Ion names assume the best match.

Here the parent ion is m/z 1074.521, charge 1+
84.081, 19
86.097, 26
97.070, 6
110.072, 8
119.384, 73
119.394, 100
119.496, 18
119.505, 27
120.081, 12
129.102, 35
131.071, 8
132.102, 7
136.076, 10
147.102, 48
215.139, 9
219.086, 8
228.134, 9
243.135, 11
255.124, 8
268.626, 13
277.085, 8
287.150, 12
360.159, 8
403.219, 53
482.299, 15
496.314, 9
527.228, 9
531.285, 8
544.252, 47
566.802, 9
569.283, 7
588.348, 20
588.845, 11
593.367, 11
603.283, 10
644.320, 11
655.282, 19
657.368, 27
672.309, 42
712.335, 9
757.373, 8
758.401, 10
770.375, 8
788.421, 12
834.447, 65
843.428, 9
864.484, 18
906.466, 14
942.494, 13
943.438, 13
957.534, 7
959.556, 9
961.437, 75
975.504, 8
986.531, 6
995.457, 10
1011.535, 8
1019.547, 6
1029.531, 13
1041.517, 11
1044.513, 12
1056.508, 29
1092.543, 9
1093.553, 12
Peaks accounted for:
immonium L/I	86.097
immonium F	120.081
y1	132.102
a3	360.159
y4	403.219
b4-NH3	527.228
b4	544.252
a5	644.320
b5-NH3	655.282
b5	672.309
y7	834.447
prec-H2O	1056.508
Candidate: [Gln->pyro-Glu]-QEFRQPSSL - 99%
Modifications: cyclisation to pyroglutamate on the N-terminus
Share of listed intensity explained: 28%
Bond coverage: 4 of 8
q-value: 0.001
Protein: Ubinuclein-1 (UBN1, Q9NPG3)
Location: 345-353

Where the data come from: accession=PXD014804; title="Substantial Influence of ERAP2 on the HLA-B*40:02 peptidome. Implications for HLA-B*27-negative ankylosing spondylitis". The sample derives from Homo sapiens. Sample conditions: strain: HMy2.C1R transfected with HLA-B*40:02; material: B lymphoblastoid cells; extract: HLA class I-bound peptides (W6/32 immunoaffinity, acid elution). Keep in mind that nobody digested this sample with a protease before measuring it. The spectra come from Q Exactive, and fragmentation was by HCD.